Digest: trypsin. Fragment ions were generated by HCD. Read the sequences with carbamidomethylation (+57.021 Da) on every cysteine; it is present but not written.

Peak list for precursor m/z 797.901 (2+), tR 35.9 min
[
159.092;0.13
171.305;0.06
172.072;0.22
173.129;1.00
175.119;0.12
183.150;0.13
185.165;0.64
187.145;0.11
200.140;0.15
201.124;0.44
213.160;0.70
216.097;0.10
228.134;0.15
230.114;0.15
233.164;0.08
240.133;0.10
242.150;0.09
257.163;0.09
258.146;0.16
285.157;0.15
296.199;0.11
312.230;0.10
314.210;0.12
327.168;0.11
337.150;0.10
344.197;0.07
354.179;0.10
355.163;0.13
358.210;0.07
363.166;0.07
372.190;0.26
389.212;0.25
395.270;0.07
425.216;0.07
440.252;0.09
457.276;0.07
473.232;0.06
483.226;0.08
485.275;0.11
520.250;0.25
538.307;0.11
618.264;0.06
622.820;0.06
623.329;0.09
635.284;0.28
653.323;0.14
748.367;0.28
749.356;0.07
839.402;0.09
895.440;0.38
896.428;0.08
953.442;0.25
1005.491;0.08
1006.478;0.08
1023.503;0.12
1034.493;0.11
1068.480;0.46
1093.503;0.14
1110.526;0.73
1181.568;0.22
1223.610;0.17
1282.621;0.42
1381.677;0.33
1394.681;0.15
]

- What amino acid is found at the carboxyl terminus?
  Lysine (K)

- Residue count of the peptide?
  Residue count: 14.

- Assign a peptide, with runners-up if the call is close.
  SIGNISQFLDMNQK
Assignment confidence: 99%

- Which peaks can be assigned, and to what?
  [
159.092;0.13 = unassigned
171.305;0.06 = unassigned
172.072;0.22 = internal GN
173.129;1.00 = a2
175.119;0.12 = unassigned
183.150;0.13 = unassigned
185.165;0.64 = unassigned
187.145;0.11 = unassigned
200.140;0.15 = internal NI-CO
201.124;0.44 = b2
213.160;0.70 = unassigned
216.097;0.10 = internal SQ
228.134;0.15 = internal NI
230.114;0.15 = unassigned
233.164;0.08 = unassigned
240.133;0.10 = b3-H2O
242.150;0.09 = unassigned
257.163;0.09 = y2-H2O
258.146;0.16 = b3
285.157;0.15 = internal IGN
296.199;0.11 = unassigned
312.230;0.10 = unassigned
314.210;0.12 = unassigned
327.168;0.11 = unassigned
337.150;0.10 = unassigned
344.197;0.07 = a4
354.179;0.10 = b4-H2O
355.163;0.13 = b4-NH3
358.210;0.07 = unassigned
363.166;0.07 = internal SQF
372.190;0.26 = b4
389.212;0.25 = y3
395.270;0.07 = unassigned
425.216;0.07 = unassigned
440.252;0.09 = unassigned
457.276;0.07 = a5
473.232;0.06 = unassigned
483.226;0.08 = unassigned
485.275;0.11 = b5
520.250;0.25 = y4
538.307;0.11 = unassigned
618.264;0.06 = y5-NH3
622.820;0.06 = unassigned
623.329;0.09 = unassigned
635.284;0.28 = y5
653.323;0.14 = unassigned
748.367;0.28 = y6
749.356;0.07 = unassigned
839.402;0.09 = unassigned
895.440;0.38 = y7
896.428;0.08 = unassigned
953.442;0.25 = unassigned
1005.491;0.08 = y8-H2O
1006.478;0.08 = y8-NH3
1023.503;0.12 = y8
1034.493;0.11 = unassigned
1068.480;0.46 = unassigned
1093.503;0.14 = y9-NH3
1110.526;0.73 = y9
1181.568;0.22 = unassigned
1223.610;0.17 = y10
1282.621;0.42 = unassigned
1381.677;0.33 = unassigned
1394.681;0.15 = y12
]
Likely also present: VIVTIDNWDIYSR, 2+, precursor 797.42. Ions: 175.119 = y1 | 213.160 = b2 | 312.230 = b3 | 425.216 = y3 | 839.402 = y6 | 1068.480 = y8 | 1181.568 = y9 | 1381.677 = y11